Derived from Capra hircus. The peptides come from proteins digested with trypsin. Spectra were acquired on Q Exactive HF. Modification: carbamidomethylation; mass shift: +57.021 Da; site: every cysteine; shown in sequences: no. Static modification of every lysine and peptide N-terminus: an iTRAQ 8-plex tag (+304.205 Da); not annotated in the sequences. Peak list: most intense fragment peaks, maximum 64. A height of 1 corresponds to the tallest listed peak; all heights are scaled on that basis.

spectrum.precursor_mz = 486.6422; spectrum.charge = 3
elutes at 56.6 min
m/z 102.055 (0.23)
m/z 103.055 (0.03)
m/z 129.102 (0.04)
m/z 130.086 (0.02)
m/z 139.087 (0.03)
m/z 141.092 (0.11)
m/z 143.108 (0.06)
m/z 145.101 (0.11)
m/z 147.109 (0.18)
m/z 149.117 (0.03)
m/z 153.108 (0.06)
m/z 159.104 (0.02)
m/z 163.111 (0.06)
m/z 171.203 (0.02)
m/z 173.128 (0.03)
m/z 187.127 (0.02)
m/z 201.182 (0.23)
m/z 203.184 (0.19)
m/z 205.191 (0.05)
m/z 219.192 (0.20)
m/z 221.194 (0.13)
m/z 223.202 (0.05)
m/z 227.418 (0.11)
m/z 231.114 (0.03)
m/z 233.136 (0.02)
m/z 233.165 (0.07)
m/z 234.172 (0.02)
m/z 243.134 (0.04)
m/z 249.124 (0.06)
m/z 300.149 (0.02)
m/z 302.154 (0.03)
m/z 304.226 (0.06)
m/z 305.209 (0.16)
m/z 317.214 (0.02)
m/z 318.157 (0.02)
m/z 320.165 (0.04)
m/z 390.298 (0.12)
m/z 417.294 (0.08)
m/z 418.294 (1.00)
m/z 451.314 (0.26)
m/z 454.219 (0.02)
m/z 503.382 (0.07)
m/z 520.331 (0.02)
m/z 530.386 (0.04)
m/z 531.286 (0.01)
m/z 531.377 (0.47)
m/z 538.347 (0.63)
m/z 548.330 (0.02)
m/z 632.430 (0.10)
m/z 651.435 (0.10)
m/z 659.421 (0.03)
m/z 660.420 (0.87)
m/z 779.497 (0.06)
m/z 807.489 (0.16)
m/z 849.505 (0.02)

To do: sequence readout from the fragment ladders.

The precursor ion at m/z 486.6422 carries charge 3+, so its neutral mass is 1456.905 Da.

y series from the C-terminal end, starting value H2O + H+ (19.018):
y1 451.314: +432.296 = K(+304.21)
y2 538.347: +87.033 = S
y3 651.435: +113.088 = L/I
Step from the last y ion to MH+: 806.48 = a gap (residues unknown)

The b ladder begins at 1.007 (a proton) and is read from the N-terminus:
b1 418.294: +417.287 = L/I with the terminal +304.21
b2 531.377: +113.083 = L/I
b3 660.420: +129.043 = E
b4 807.489: +147.069 = F
Between the last b ion and the whole peptide (MH+ - H2O): 632.41 = a gap (residues unknown)

Matched to LIEFLSK, 1456.911 Da calc. The ladders do not distinguish L from I.

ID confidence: 0.99
Marked peaks:
451.314,y1+
538.347,y2+
651.435,y3+
418.294,b1+
531.377,b2+
660.420,b3+
807.489,b4+
520.331,y2-H2O+
317.214,y3-H2O++
390.298,a1+
503.382,a2+
632.430,a3+
779.497,a4+
243.134,int(IE)
102.055,imm E
305.209,intact tag